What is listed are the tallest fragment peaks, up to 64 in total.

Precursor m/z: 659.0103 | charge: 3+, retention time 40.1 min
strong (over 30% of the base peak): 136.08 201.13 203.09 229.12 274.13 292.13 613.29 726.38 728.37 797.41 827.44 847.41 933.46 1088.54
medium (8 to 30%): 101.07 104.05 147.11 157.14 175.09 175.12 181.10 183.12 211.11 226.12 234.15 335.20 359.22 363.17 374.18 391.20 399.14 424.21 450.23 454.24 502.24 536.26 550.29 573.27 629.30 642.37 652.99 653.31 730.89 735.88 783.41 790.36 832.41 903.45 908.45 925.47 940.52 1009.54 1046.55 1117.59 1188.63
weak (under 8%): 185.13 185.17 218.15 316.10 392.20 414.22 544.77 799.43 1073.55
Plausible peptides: {"RIDDEVVISTPGGDM[+15.9949]QVK": 0.90}
Modified residues: oxidation on M15 | Chemical formula: C82H139N23O31S | Calculated mass: 1973.9728 Da | Mass error: +18.3 ppm | Explained intensity: 16% | Bond coverage: 6 of 17 | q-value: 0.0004 | Protein match: Transcription elongation factor GreA (greA, A0A2R8A0Z4) | Location: 135-152 | Precursor neutral mass: 1974.009 Da | Order taken from the database: R1-E5, S9-T10, P11-V17
Ion assignments: 147.11 y1 +K; 847.41 y8; 424.21 y8²⁺; 629.30 b5; 728.37 b6 +V; 827.44 b7 +V; 414.22 b7²⁺; 940.52 b8 +I; 783.41 y8-CH4SO; 1009.54 b9-H2O; 101.07 Imm-Q; 104.05 Imm-M
Further peaks fit a co-eluting peptide: EVYQALYDTSK [z=2] - 229.12 b2; 234.15 y2; 335.20 y3; 450.23 y4; 613.29 y5; 726.38 y6; 797.41 y7; 925.47 y8; 1088.54 y9

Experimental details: The sample: material: bacterial cells; medium: meat simulation medium; time: exponential growth phase. Proteolytic enzyme: trypsin. Instrument: Q Exactive HF-X; fragmentation: HCD.